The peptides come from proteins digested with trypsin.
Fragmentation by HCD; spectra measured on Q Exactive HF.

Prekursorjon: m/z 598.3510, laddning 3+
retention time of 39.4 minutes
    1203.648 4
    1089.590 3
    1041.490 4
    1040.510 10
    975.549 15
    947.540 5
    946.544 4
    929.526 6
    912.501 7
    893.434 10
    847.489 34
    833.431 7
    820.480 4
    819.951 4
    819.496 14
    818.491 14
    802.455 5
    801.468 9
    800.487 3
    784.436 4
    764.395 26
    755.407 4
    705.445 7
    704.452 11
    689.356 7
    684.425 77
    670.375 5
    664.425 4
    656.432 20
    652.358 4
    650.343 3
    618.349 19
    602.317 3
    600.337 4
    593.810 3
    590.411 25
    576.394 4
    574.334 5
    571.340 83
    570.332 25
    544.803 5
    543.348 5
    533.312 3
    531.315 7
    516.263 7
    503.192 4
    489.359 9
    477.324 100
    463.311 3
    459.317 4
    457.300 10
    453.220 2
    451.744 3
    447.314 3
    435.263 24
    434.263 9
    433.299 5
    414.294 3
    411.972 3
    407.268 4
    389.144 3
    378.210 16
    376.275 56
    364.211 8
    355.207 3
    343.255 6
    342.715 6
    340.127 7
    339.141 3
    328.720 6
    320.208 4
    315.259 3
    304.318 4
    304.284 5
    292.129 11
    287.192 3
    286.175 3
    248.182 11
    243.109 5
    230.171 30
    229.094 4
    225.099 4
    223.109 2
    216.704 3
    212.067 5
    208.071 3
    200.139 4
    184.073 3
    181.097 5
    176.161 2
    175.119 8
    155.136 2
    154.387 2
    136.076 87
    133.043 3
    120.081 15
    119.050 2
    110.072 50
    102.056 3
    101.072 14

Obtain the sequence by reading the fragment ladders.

Precursor record: m/z 598.3510 | charge 3+ | neutral mass 1792.031 Da.

Stepping through the y ions from the C-terminus, beginning from water plus a proton (19.018):
y1 376.275: +357.257 = K(+229.16)
y2 477.324: +101.049 = T
y3 590.411: +113.087 = L/I
y4 704.452: +114.041 = N
y5 818.491: +114.039 = N
y6 946.544: +128.053 = Q
Spacing between the final y ion and MH+: 846.49 = a gap of unknown composition

Reading from the N-terminal end, the b series starts at a proton (1.007):
b1 343.255: +342.248 = L/I with the terminal +229.16
b2 457.300: +114.045 = N
b3 571.340: +114.040 = N
b4 684.425: +113.085 = L/I
b5 847.489: +163.064 = Y
b6 975.549: +128.060 = Q
b7 1089.590: +114.041 = N

matched_peptide = [TMT6plex]-LNNIYQNNLTK[TMT6plex]; calculated_mass = 1792.025 Da. The steps do not tell L from I, so the letters chosen there are not shown by the ladders.

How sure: 0.99
Peak assignments: 376.275 y1; 477.324 y2; 590.411 y3; 704.452 y4; 818.491 y5; 946.544 y6; 343.255 b1; 457.300 b2; 571.340 b3; 684.425 b4; 847.489 b5; 975.549 b6; 1089.590 b7; 459.317 y2-H2O; 287.192 y3-NH3^2; 800.487 y5-H2O; 801.468 y5-NH3; 929.526 y6-NH3; 315.259 a1; 543.348 a3; 656.432 a4; 819.496 a5; 229.094 int. NN; 243.109 int. QN; 292.129 int. YQ; 101.072 Imm-Q; 136.076 Imm-Y; 230.171 whole tag; 947.540 y6 isotope
Likely co-fragmented peptide: [TMT6plex]-VAMSHFEPSEYIR [z=3] - 175.119 y1; 531.315 b3; 618.349 b4; 755.407 b5; 764.395 y6; 893.434 y7; 1040.510 y8